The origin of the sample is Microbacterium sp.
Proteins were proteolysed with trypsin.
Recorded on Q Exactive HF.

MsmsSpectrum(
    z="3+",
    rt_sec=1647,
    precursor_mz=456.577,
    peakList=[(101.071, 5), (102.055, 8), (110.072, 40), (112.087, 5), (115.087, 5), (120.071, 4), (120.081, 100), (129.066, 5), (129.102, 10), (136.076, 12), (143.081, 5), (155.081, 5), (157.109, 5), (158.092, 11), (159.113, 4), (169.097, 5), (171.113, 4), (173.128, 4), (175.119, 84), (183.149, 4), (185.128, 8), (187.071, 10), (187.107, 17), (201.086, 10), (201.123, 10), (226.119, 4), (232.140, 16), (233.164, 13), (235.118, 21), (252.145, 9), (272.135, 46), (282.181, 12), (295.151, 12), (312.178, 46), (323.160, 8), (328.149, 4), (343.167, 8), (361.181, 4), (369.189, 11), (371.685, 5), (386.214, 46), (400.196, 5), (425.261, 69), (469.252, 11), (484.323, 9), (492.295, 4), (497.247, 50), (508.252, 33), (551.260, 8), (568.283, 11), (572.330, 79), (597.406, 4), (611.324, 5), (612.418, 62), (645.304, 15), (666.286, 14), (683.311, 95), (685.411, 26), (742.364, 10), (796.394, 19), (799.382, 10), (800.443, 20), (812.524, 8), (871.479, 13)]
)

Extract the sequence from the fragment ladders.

From precursor m/z 456.577 and charge 3+, the neutral mass comes to 1366.709 Da.

y-ion series, C-terminus onward, starting at 19.018 (water plus a proton):
y1 175.119: +156.101 = R
y2 312.178: +137.059 = H
y3 425.261: +113.083 = L/I
y4 572.330: +147.069 = F
y5 685.411: +113.081 = L/I
y6 800.443: +115.032 = D
y7 871.479: +71.036 = A
Final y -> MH+: 496.24 = a gap (residues unknown)

Series: b; read from: N-terminus; start: a proton (1.007):
b2 272.135: +271.128 = maybe D + R; order not shown
b3 369.189: +97.054 = P
b4 497.247: +128.058 = Q
b5 568.283: +71.036 = A
b6 683.311: +115.028 = D
b7 796.394: +113.083 = L/I

Combined: <271.128>PQADLFLHR. These steps give only the mass of each gap. Each L may be isoleucine.

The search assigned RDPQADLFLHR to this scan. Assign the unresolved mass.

271.128 Da is RD, whose residues add up to 271.128.
Peptide mass: 1366.711 Da (calculated).

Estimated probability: 99%
Fragment ions:
101.07	immonium Q
110.07	immonium H
112.09	immonium R-NH3
120.08	immonium F
157.11	y1-H2O
158.09	y1-NH3
175.12	y1
187.07	internal-AD
226.12	internal-PQ
272.14	b2
295.15	y2-NH3
312.18	y2
369.19	b3
425.26	y3
469.25	a4
497.25	b4
551.26	b5-NH3
568.28	b5
572.33	y4
666.29	b6-NH3
683.31	b6
685.41	y5
796.39	b7
800.44	y6
871.48	y7